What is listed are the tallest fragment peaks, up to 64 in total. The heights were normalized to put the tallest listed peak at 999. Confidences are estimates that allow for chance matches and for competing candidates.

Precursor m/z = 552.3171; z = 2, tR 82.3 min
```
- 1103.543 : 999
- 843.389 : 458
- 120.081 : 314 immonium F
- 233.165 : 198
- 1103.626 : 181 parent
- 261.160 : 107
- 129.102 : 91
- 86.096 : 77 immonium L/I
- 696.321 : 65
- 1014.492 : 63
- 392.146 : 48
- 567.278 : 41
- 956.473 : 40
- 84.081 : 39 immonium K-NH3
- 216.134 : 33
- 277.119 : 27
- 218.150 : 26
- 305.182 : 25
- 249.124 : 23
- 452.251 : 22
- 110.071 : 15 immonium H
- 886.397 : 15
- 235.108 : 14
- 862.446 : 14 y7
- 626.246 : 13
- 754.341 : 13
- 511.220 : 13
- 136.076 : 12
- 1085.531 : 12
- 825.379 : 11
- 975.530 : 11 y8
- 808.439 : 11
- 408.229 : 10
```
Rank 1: KLLEFFGHL, probability 0.75; or another sequence or form, probability 0.25
Likely also present: FLFEDFSKA (2+), giving y2 at 218.150, b2 at 261.160, y3 at 305.182, b3 at 408.229, y4 at 452.251, y5 at 567.278, y6 at 696.321, y7 at 843.389, b7 at 886.397, y8 at 956.473, b8 at 1014.492

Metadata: In terms of species, the sample is from Homo sapiens. Sample conditions: run type: fraction series; strain: SK-N-MC expressing HLA-A*02:01; material: cells; health: Ewing sarcoma; treatment: untreated; extract: HLA class I peptides (bb7.2 immunoprecipitation); fraction: 10. No protease step here; the peptides were measured undigested. Spectrometer: Orbitrap Fusion.